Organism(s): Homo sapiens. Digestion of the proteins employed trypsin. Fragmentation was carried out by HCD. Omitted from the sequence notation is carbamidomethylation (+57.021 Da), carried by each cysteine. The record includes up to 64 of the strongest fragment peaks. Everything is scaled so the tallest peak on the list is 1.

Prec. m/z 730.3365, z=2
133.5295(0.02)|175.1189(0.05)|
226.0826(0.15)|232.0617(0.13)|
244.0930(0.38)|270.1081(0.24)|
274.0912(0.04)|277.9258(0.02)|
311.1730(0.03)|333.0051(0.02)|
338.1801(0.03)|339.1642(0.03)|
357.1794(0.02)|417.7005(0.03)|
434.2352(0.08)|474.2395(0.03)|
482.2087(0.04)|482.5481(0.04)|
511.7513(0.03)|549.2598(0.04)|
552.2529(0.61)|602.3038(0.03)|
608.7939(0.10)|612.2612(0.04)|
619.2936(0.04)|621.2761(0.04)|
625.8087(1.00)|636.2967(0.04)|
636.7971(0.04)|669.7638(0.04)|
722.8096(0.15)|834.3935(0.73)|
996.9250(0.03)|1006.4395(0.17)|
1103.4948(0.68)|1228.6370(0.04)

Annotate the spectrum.
ion	m/z
y1 +R	175.1189
y4 +ATS	434.2352
y5 +N(+0.98)	549.2598
y6 +S	636.2967
y8 +PT	834.3935
y8(2+)	417.7005
y10 +GD	1006.4395
y11 +P	1103.4948
y11(2+)	552.2529
y12(2+) +L	608.7939
b2 +EN	244.0930
b3 +L	357.1794
b2-18	226.0826
b3-18	339.1642
int(PGD)	270.1081

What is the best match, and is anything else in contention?
ENLPGDPTSN(+0.98)ATSR (confidence 99%)

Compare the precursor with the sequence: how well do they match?
The computed m/z is 730.3366; the error is therefore -0.1 ppm.